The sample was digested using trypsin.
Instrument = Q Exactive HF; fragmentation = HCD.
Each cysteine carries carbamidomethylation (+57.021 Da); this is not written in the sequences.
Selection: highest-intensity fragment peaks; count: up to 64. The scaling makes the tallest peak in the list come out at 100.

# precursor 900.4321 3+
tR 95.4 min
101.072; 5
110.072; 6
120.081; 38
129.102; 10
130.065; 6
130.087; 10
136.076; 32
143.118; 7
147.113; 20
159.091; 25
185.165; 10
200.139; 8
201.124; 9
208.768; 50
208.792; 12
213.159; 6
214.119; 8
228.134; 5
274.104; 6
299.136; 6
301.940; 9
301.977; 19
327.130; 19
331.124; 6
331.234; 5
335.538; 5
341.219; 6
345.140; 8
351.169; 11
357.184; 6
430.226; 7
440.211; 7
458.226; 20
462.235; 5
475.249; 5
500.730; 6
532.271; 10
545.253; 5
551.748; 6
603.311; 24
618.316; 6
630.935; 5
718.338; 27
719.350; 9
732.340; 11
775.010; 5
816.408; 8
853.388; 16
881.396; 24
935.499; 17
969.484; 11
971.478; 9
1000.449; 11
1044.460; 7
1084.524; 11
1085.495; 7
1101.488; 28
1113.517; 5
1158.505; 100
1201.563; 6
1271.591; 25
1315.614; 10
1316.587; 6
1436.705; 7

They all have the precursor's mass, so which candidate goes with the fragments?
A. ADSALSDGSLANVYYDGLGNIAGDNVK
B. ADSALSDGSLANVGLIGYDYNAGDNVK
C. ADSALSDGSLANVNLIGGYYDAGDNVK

Candidate C, ADSALSDGSLANVNLIGGYYDAGDNVK. Matched b and y ion counts: 9 for A, 10 for B and 16 for C.

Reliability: 99%
Annotation:
y1-H2O 129.102
y1-NH3 130.087
immonium Y 136.076
y1 147.113
int(NL-CO) 200.139
int(LS) 201.124
int(NV) 214.119
int(NL) 228.134
b3 274.104
b4-H2O 327.130
int(NLI) 341.219
b4 345.140
a5 430.226
b5-H2O 440.211
b5 458.226
y4 475.249
y5 532.271
b6 545.253
y6 603.311
y7 718.338
y8 881.396
y9 1044.460
b12-NH3 1085.495
y10 1101.488
y11 1158.505
b13 1201.563
y12 1271.591
b14 1315.614